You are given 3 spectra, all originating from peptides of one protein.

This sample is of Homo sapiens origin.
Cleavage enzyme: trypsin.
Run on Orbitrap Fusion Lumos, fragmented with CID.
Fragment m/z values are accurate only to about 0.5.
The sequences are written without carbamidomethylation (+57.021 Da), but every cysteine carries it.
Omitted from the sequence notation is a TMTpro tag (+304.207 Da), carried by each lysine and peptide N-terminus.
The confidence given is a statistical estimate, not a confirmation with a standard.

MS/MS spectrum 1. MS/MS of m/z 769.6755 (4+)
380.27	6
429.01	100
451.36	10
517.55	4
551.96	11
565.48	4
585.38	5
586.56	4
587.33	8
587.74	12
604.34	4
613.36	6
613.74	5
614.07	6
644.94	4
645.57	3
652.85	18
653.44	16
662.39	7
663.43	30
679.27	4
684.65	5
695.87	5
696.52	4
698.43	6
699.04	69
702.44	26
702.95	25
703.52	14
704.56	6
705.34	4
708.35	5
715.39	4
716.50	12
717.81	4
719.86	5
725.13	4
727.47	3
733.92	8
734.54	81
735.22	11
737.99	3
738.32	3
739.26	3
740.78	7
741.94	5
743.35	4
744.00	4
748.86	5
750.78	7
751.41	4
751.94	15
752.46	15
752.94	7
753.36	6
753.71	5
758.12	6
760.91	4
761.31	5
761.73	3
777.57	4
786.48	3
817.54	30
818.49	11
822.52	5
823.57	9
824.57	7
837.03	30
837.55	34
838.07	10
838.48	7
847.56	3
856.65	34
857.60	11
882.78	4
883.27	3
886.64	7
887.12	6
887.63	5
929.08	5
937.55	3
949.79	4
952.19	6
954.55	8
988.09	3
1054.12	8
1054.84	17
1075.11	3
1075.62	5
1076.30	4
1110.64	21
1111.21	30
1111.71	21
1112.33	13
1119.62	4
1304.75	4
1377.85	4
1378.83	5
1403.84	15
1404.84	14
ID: VISPTGNEAMVPSVCFLIPPPNK
Certainty: 0.99
Close rivals: none
Fragment assignments: 429.01 [y5 2+], 856.65 [y5], 837.03 [y12 2+], 702.44 [b11 2+], 1110.64 [b18 2+], 652.85 [b10 2+], 1403.84 [b11], 1404.84 [b11 13C], 857.60 [y5 13C], 551.96 [b8 2+], 451.36 [y1], 1054.12 [b17 2+], 662.39 [y3], 886.64 [y13 2+], 952.19 [y14 2+], 1304.75 [b10], 565.48 [y2], 604.34 [b3]

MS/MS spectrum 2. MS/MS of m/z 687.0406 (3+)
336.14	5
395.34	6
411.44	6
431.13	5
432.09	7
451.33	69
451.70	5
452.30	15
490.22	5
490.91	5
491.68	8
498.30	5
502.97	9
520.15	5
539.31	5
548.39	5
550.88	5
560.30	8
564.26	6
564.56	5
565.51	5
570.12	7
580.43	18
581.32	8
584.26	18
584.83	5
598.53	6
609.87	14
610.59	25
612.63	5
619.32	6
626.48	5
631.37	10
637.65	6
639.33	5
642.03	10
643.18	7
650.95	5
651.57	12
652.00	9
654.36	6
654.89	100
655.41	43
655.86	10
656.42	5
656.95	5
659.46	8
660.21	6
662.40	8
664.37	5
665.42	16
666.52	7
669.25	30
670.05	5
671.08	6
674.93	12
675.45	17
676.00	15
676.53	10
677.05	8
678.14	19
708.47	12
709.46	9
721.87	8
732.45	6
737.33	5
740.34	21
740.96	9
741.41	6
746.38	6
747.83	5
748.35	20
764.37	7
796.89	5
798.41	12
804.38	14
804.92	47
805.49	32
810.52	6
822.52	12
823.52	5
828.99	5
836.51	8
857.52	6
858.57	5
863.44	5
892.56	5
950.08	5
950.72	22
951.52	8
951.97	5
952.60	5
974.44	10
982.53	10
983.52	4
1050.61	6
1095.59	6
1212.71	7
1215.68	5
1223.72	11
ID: FEQLCLQQQEK
Certainty: 0.99
Close rivals: none
Fragment assignments: 451.33 [y1], 804.92 [b10 2+ or y10 2+], 610.59 [y7-H2O 2+], 740.34 [b9 2+ or y9 2+], 580.43 [y2], 676.00 [y8 2+], 822.52 [b4], 708.47 [y3], 1223.72 [b7], 982.53 [b5], 836.51 [y4], 1095.59 [b6], 823.52 [b4 13C], 548.39 [b6 2+], 983.52 [b5 13C]

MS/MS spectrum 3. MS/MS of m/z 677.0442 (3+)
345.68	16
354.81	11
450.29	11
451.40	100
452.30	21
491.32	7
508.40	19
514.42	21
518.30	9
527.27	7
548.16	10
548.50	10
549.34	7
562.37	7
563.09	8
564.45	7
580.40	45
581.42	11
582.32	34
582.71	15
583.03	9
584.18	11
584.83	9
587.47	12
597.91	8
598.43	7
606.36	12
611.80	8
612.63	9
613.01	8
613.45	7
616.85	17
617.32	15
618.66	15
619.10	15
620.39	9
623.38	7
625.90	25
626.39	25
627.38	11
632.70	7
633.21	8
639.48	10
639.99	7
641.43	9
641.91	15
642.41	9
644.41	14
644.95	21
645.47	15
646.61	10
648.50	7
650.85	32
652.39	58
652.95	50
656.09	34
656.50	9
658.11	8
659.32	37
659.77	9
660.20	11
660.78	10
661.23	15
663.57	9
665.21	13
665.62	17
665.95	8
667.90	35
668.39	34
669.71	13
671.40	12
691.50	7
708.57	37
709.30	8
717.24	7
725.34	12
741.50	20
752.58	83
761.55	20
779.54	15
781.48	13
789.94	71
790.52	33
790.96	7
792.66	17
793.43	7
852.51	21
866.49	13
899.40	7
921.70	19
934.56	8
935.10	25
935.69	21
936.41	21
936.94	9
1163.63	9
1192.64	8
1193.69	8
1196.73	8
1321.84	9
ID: LFQVENQSAQEK
Certainty: 0.99
Close rivals: none
Fragment assignments: 451.40 [y1], 789.94 [b11 2+], 652.39 [b9-H2O 2+], 580.40 [y2], 708.57 [y3], 582.32 [b7 2+], 625.90 [b8 2+], 452.30 [y1 13C], 761.55 [y4-H2O], 921.70 [b5], 792.66 [b4], 779.54 [y4], 866.49 [y5], 671.40 [prec-H2O 3+], 725.34 [b10 2+], 581.42 [y2 13C], 1163.63 [b7], 1321.84 [b9], 518.30 [b6 2+], 562.37 [y2-H2O], 691.50 [y3-NH3]

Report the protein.
Microtubule-actin cross-linking factor 1, isoforms 1/2/3/4/5 (MACF1, Q9UPN3).